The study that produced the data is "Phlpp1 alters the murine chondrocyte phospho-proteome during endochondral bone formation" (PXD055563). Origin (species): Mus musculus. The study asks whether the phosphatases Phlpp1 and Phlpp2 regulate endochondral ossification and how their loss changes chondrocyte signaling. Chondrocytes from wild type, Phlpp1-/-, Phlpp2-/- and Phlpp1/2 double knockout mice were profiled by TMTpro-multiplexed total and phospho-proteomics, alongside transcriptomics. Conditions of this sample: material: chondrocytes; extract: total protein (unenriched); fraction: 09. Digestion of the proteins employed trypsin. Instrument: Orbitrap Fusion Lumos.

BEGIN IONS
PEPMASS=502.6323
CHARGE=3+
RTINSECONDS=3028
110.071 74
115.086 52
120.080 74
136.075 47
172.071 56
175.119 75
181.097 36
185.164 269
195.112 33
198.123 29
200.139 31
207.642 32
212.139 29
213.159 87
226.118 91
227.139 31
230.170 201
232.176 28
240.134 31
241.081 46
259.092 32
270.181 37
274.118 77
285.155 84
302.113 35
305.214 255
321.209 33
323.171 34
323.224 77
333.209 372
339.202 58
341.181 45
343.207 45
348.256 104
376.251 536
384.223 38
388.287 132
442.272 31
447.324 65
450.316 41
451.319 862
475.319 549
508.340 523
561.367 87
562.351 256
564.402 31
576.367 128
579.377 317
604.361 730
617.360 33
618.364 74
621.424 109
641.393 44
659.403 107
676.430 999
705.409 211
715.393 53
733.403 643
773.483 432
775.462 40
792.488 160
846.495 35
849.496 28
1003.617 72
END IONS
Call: (+304.21)-AVEEPPQK(+304.21), 99%
PTMs: a TMTpro tag on the N-terminus and a TMTpro tag on K8
Theoretical neutral mass: 1504.8746 Da
Bonds covered: 7 of 7
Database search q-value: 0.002
From protein: 17S U2 SnRNP complex component HTATSF1 (Htatsf1, Q8BGC0)
Residues: 97-104
Protein's organism: Mus musculus
Neutral mass: 1504.875 Da
Identified fragments: 676.430 -> y_3, 451.319 -> y_1, 604.361 -> b_3, 733.403 -> b_4, 475.319 -> b_2, 376.251 -> b_1, 773.483 -> y_4, 579.377 -> y_2, 562.351 -> y_2-NH3, 305.214 -> whole tag, 705.409 -> a_4, 576.367 -> a_3, 659.403 -> y_3-NH3, 348.256 -> a_1, 226.118 -> int(PQ), 561.367 -> y_2-H2O, 447.324 -> a_2, 715.393 -> b_4-H2O, 241.081 -> int(EE-H2O), 323.171 -> int(PPQ), 195.112 -> int(PP), 259.092 -> int(EE), 198.123 -> int(PQ-CO)